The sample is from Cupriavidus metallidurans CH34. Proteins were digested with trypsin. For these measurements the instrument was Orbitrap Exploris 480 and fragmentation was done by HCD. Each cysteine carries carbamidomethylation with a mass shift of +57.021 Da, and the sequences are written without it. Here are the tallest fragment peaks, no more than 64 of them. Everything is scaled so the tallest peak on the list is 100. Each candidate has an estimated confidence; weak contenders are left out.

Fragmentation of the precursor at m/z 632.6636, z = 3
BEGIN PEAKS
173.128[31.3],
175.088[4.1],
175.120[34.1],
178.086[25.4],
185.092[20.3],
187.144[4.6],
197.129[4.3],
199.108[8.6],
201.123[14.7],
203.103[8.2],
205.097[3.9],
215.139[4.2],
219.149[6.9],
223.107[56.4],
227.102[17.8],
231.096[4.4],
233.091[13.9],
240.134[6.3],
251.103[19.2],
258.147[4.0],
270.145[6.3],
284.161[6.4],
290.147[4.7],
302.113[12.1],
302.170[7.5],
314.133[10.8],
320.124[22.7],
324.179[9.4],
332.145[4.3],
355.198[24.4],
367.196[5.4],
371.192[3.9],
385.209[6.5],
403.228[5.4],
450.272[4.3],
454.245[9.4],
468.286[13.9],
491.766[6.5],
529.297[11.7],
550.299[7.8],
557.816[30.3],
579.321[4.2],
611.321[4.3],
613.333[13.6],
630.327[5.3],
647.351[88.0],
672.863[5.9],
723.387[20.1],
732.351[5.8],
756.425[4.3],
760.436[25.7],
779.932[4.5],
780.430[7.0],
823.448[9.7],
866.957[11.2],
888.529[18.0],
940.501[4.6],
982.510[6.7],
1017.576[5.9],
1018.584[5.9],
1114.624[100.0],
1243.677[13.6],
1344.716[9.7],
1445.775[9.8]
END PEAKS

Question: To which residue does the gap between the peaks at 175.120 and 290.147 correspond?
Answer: Observed difference: 115.027. Matching residue: aspartate (D). Residue mass: 115.027.

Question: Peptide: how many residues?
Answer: Peptide length = 16 residues.

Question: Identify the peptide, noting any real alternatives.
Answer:
1. YSSITTEPEKLPFIDR | high

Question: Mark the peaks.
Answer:
- 175.120: y1
- 290.147: y2
- 403.228: y3
- 550.299: y4
- 647.351: y5
- 324.179: y5^2
- 760.436: y6
- 888.529: y7
- 1017.576: y8
- 1114.624: y9
- 557.816: y9^2
- 1243.677: y10
- 1344.716: y11
- 672.863: y11^2
- 1445.775: y12
- 723.387: y12^2
- 779.932: y13^2
- 823.448: y14^2
- 866.957: y15^2
- 251.103: b2
- 630.327: y5-NH3
- 613.333: y10-H2O^2
- 233.091: b2-H2O
- 320.124: b3-H2O
- 223.107: a2
- 173.128: internal-SI-CO
- 185.092: internal-TT-H2O
- 187.144: internal-IT-CO
- 197.129: internal-IT-H2O
- 199.108: internal-EP-CO
- 201.123: internal-SI
- 203.103: internal-TT
- 215.139: internal-IT
- 227.102: internal-EP
- 231.096: internal-TE
- 240.134: internal-EK-H2O
- 258.147: internal-EK
- 284.161: internal-SIT-H2O
- 302.170: internal-SIT
- 314.133: internal-TTE-H2O
- 332.145: internal-TTE
- 355.198: internal-PEK
- 468.286: internal-PEKL
- 780.430: y13^2 isotope
- 1018.584: y8 isotope

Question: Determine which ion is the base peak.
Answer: Peak m/z 1114.624 -> y9: the last 9 residues (PEKLPFIDR), charge 1+.